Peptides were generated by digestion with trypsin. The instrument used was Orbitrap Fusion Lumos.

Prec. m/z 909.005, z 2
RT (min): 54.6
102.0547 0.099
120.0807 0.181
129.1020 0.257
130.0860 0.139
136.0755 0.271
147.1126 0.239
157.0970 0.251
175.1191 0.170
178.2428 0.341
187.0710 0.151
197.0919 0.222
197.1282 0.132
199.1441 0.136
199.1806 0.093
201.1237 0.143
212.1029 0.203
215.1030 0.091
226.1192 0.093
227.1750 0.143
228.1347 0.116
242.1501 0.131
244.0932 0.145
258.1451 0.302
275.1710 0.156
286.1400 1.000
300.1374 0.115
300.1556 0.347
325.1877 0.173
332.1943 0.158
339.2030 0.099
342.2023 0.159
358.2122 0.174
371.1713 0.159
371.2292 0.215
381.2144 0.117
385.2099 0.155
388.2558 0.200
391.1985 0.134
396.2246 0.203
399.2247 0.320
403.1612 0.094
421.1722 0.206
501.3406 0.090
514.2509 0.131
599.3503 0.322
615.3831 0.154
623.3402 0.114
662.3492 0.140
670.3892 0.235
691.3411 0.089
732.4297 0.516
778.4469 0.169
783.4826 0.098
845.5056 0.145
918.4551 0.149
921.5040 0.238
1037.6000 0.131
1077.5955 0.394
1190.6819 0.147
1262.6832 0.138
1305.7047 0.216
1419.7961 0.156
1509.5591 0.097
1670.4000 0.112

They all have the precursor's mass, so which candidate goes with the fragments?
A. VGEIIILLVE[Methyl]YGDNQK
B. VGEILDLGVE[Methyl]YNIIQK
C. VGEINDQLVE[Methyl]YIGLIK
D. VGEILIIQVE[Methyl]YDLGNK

Answer: B (VGEILDLGVE[Methyl]YNIIQK). Number of matched b and y ions: 6 for A, 13 for B, 4 for C and 5 for D.

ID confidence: 0.90
Peak annotations:
102.0547: immonium E
129.1020: a_2
130.0860: y_1-17
136.0755: immonium Y
147.1126: y_1
157.0970: b_2
258.1451: a_3
275.1710: y_2
286.1400: b_3
300.1556: int(GEI)
342.2023: int(ILD)
371.2292: y_3-17
381.2144: b_4-18
385.2099: int(DLGV)
388.2558: y_3
391.1985: int(YNI)
399.2247: b_4
403.1612: int(E[Methyl]YN-18)
421.1722: int(E[Methyl]YN)
501.3406: y_4
615.3831: y_5
778.4469: y_6
921.5040: y_7
1077.5955: y_9
1190.6819: y_10
1305.7047: y_11